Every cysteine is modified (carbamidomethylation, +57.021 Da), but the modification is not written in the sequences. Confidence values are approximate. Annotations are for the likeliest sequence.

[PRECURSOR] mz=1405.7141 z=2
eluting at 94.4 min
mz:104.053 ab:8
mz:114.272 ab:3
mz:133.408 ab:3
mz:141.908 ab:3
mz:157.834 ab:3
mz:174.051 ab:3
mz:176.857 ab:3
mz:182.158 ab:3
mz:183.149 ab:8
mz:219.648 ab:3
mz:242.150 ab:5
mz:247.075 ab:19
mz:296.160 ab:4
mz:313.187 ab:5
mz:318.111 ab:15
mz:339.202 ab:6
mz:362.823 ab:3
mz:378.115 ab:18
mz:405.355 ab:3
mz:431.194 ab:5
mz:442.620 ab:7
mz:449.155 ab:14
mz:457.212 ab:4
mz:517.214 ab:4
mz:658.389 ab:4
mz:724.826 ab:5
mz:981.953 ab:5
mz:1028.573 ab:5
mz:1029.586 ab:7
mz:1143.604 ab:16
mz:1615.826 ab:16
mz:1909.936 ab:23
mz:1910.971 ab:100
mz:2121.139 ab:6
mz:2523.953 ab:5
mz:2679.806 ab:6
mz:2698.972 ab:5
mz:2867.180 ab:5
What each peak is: 658.389 is y6; 1028.573 is y10; 1143.604 is y11 +D; 1615.826 is y15; 1910.971 is y18 +PPT; 2121.139 is y20 +PI; 247.075 is b2 +MD; 378.115 is b3 +M; 449.155 is b4 +A; 242.150 is int IQ; 296.160 is int PPT; 313.187 is int AIQ; 318.111 is int DMA; 339.202 is int IQP; 431.194 is int DMAI; 104.053 is immonium M
Interpretation: MDMAIQPIPPTPLFDDAVAEEAGILR - strong, 90%
Mods: none
Elemental formula: C125H200N30O39S2
Precursor mass error: +3.8 ppm
Explained intensity: 68%
Backbone bonds with an ion: 9 of 25
Protein: Extracellular solute-binding protein (HMPREF9195_01649, A0AA87TEN7)
Residues: 445-470
Order not fixed by the main ion series: M1-D2, I5-Q6, P7-I8, P9-T11, P12-D15, A17-E20, E21-R26

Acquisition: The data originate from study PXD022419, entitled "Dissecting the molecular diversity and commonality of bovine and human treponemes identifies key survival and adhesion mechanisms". Sample details: organism: Treponema sp. T19; material: cell pellet. Peptides were generated by digestion with trypsin. The peptides were measured on Q Exactive.